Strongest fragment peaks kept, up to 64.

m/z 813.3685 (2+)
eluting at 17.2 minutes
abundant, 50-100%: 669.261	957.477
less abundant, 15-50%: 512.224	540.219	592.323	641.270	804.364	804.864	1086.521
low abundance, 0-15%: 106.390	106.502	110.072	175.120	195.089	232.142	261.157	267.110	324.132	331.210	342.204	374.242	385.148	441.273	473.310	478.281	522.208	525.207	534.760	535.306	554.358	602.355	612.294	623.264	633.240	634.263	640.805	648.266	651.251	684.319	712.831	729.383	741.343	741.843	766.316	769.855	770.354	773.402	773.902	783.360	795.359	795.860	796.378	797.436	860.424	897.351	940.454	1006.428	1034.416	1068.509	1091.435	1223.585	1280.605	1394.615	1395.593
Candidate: SGGGSGHEPMHGGFVGR
Assignment confidence: 99%
Modifications: none | Elemental formula: C67H100N24O22S | Theoretical neutral mass: 1624.7165 Da | Organism: Nitratidesulfovibrio vulgaris | Measured neutral mass: 1624.722 Da | Cleavage: one end was not made by the enzyme | Order taken from the database: none
Assigned peaks: 110.072 (H immonium), 175.120 (y1+), 195.089 (internal-GH), 232.142 (y2+), 267.110 (internal-HE), 324.132 (internal-GHE), 331.210 (y3+), 385.148 (b6-H2O+), 478.281 (y4+), 512.224 (a7+), 522.208 (b7-H2O+), 534.760 (y10-H2O++), 535.306 (y5+), 540.219 (b7+), 592.323 (y6+), 612.294 (y11++), 640.805 (y12++), 641.270 (a8+), 648.266 (b14++), 651.251 (b8-H2O+), 669.261 (b8+), 684.319 (y13++), 712.831 (y14++), 729.383 (y7+), 741.343 (y15++), 741.843 (y15++ 13C), 766.316 (b9+), 769.855 (y16++), 770.354 (y16++ 13C), 804.364 (precursor-H2O++), 804.864 (precursor-NH3++), 860.424 (y8+), 897.351 (b10+), 940.454 (y9-NH3+), 957.477 (y9+), 1006.428 (a11+), 1034.416 (b11+), 1068.509 (y10-H2O+), 1086.521 (y10+), 1091.435 (b12+), 1223.585 (y11+), 1280.605 (y12+)

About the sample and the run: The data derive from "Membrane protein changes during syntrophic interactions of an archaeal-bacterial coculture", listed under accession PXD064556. The study covers Nitratidesulfovibrio vulgaris str. Hildenborough and Methanococcus maripaludis S2. Recorded for this sample: material: whole cells; medium: CCMA medium, anaerobic, 37 °C; time: stationary phase. Digestion protease: trypsin. Which instrument and fragmentation? Orbitrap Exploris 480 and HCD.